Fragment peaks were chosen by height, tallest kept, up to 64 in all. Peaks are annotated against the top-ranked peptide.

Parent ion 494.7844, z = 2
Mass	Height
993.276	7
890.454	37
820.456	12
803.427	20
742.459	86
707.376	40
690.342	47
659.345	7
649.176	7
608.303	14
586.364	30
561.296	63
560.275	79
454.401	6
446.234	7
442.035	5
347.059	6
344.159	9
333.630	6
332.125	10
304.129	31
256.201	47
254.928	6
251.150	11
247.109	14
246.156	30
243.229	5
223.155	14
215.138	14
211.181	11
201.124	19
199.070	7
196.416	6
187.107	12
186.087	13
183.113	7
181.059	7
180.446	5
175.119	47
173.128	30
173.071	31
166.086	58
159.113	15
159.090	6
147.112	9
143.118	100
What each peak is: y_1 = 175.119, y_2 = 246.156, y_5 = 586.364, y_7 = 742.459, b_2 = 247.109, b_3 = 304.129, b_2-64 = 183.113
Peptide call: VM(+15.99)GVQLVAR
Match probability: 98%
Modified residues: oxidation on M2
Matched intensity: 23%
Cleavages seen: 5 of 8
From protein: Clustered mitochondria protein homolog (clu-1, P34466)
Position in protein: 902-910
Species: Caenorhabditis elegans

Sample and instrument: The specimen is from Caenorhabditis elegans. Sample details: material: whole worm lysate, RNA bait pulldown; time: gravid adult; medium: NGM plates with E. coli HB101. The proteins were cleaved with trypsin. The mass spectrometer used for acquisition was Q Exactive. The peak lists were processed by MaxQuant, which moves fragments of known charge to their 1+ m/z.